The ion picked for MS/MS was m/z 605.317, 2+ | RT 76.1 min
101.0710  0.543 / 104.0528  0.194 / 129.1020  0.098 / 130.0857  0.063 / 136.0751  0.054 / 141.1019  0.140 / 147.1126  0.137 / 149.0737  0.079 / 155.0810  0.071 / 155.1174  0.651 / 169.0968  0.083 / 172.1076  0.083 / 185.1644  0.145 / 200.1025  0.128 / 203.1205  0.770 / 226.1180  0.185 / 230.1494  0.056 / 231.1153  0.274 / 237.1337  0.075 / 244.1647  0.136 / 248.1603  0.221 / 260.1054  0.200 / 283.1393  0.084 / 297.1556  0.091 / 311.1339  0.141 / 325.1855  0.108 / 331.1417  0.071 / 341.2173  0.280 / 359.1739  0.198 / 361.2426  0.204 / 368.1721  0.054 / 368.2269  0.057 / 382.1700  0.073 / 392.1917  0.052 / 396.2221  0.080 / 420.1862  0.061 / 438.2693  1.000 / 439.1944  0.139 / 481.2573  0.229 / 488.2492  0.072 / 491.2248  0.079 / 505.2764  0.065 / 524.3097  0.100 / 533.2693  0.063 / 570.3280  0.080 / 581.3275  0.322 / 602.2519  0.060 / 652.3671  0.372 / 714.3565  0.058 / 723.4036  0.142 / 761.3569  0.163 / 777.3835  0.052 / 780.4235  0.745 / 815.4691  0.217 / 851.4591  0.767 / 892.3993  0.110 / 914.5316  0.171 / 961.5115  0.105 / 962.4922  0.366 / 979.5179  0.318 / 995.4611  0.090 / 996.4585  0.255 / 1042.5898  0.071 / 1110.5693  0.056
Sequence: VMQAGAAGYLTK (firm)
Modifications: none | Formula: C53H88N14O16S | Theoretical neutral mass: 1208.6223 Da | Protein match: Transcriptional regulator, LuxR family (VC_1213, Q9KSP3) | Measured neutral mass: 1208.619 Da | Order taken from the database: none
Peak annotations: y1 147.11, y2 248.16, y3 361.24, y4 524.31, y5 581.33, y6 652.37, y7 723.40, y8 780.42, y9 851.46, y10 979.52, y11 1110.57, b2 231.12, b3 359.17, y1-H2O 129.10, y1-NH3 130.09, y2-H2O 230.15, y10-H2O 961.51, y10-H2O²⁺ 481.26, a2 203.12, internal QA-CO 172.11, internal QA 200.10, internal MQ 260.11, internal MQA 331.14, immonium Q 101.07, immonium M 104.05, immonium Y 136.08

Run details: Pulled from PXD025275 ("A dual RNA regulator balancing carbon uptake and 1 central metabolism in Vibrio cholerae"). Sample species: Vibrio cholerae O1 biovar El Tor str. N16961. Co-immunoprecipitation proteomics to identify proteins binding the small protein VcdP in Vibrio cholerae. Wild-type cells carrying an empty vector control or a SPA-tagged VcdP over-expression plasmid were pulled down with anti-FLAG antibody, in three replicates each. Protease used: trypsin. Fragmentation was carried out by HCD, with Q Exactive Plus as the instrument.